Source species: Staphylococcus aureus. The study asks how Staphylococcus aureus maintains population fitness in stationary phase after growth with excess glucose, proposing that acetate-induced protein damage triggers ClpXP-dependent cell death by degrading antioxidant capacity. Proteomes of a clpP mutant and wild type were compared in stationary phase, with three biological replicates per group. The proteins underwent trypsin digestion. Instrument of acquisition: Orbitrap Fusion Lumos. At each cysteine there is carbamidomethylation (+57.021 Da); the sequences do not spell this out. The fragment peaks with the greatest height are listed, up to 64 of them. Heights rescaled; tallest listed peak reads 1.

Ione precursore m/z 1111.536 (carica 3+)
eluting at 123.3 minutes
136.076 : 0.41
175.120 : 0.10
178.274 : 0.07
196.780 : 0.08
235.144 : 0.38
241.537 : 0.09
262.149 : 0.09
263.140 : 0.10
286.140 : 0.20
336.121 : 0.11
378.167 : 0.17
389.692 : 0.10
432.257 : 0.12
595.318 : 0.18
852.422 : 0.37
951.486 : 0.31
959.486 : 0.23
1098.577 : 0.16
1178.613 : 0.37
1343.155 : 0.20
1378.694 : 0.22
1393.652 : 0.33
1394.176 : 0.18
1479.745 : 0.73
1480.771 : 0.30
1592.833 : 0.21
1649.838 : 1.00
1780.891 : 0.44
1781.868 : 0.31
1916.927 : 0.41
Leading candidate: VYDGLTDVFNQYHMGITAENLVEQYGISR (prob. 0.99)
Calculated mass: 3331.5819 Da; Explained intensity: 72%; Protein's organism: Staphylococcus aureus; Cleavage: one end was not made by the enzyme; Order taken from the database: V1-Y2, G4-Y12, A18-E19, N20-L21, E23-Q24, G26-I27
Annotation:
136.076: imm(Y)
175.120: y1
235.144: a2
262.149: y2
263.140: b2
286.140: DGL internal
336.121: YDG internal
378.167: b3
432.257: y4
595.318: y5
852.422: y7
951.486: y8
959.486: y17(2+)
1178.613: y10
1378.694: y12
1479.745: y13
1592.833: y14
1649.838: y15
1780.891: y16